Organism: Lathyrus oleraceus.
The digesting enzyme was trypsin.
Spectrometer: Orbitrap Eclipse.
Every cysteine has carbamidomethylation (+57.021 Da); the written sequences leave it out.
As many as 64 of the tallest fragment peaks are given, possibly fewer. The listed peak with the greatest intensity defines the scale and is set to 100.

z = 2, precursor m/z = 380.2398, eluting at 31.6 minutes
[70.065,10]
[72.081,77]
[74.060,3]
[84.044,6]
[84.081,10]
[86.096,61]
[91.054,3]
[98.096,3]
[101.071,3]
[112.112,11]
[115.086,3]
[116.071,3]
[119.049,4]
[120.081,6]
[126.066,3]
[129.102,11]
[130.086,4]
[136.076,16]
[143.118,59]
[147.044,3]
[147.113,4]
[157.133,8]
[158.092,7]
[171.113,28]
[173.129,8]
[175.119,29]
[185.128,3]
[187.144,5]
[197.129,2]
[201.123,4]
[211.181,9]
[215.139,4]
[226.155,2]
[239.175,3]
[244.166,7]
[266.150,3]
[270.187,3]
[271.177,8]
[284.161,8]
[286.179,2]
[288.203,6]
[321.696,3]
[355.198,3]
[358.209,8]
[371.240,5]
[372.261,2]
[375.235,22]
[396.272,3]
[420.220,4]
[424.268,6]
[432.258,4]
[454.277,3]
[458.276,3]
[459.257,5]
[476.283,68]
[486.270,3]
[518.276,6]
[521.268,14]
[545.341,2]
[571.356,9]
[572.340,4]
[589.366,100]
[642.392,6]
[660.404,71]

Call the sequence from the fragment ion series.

A precursor at m/z 380.2398 with charge 2+ means a neutral mass of 758.465 Da.

The y ladder begins at 19.018 (water plus a proton) and is read from the C-terminus:
y1 175.119: +156.101 = R
y2 288.203: +113.084 = L/I
y3 375.235: +87.032 = S
y4 476.283: +101.048 = T
y5 589.366: +113.083 = L/I
y6 660.404: +71.038 = A
Last y ion to MH+: 99.07 = V

The sequence assigned to this spectrum is VALTSIR, and its computed mass is 758.465 Da. Note that the steps do not separate L from I.

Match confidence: 0.99
Marked peaks: V immonium at 72.081 | T immonium at 74.060 | L/I immonium at 86.096 | a2 at 143.118 | int. AL-28 at 157.133 | y1-17 at 158.092 | b2 at 171.113 | int. SI-28 at 173.129 | y1 at 175.119 | int. AL at 185.128 | int. LT-28 at 187.144 | int. LT-18 at 197.129 | int. SI at 201.123 | int. LT at 215.139 | y2-17 at 271.177 | y5-18^2+ at 286.179 | y2 at 288.203 | y3-17 at 358.209 | y3 at 375.235 | y4-18 at 458.276 | y4-17 at 459.257 | y4 at 476.283 | y5-18 at 571.356 | y5-17 at 572.340 | y5 at 589.366 | y6-18 at 642.392 | y6 at 660.404